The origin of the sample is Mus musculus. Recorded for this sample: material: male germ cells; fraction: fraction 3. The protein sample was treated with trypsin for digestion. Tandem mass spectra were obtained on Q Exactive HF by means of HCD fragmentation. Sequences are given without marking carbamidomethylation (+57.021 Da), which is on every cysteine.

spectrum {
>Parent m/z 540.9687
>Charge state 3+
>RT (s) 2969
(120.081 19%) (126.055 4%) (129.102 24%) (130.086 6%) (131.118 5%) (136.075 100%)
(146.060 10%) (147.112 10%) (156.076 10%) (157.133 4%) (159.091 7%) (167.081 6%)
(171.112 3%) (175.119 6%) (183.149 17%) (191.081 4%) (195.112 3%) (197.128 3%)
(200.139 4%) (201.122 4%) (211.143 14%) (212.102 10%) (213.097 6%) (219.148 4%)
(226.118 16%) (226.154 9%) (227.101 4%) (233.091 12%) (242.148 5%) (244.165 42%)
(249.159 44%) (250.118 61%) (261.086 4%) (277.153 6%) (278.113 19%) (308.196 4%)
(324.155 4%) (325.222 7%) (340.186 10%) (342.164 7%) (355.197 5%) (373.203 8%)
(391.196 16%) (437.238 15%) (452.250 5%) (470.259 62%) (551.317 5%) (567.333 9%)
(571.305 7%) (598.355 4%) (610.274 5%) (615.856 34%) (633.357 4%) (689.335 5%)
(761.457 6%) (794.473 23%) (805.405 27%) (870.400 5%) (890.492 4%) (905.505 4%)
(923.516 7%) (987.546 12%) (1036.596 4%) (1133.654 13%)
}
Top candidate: NYLPPLEPVKPEPK (99%)
PTMs: none | Elemental formula: C77H121N17O21 | Calculated mass: 1619.8923 Da | Intensity explained: 74% | Bond coverage: 11 of 13 | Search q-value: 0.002
Ions assigned:
129.102  y1-H2O
130.086  y1-NH3
136.075  immonium Y
147.112  y1
183.149  LP-CO internal
195.112  PP internal
197.128  PV internal
211.143  LP internal
226.154  y2-H2O
227.101  EP internal
244.165  y2
249.159  YL-CO internal
250.118  a2
261.086  b2-NH3
277.153  YL internal
278.113  b2
308.196  LPP internal
324.155  PEP internal
325.222  PVK internal
340.186  PLE internal
355.197  y3-H2O
373.203  y3
391.196  b3
437.238  PPLE internal
452.250  y4-H2O
470.259  y4
551.317  PVKPE internal
567.333  y10^2+
598.355  y5
615.856  y11^2+
633.357  PPLEPV internal
794.473  y7
905.505  y8-H2O
923.516  y8
1036.596  y9
1133.654  y10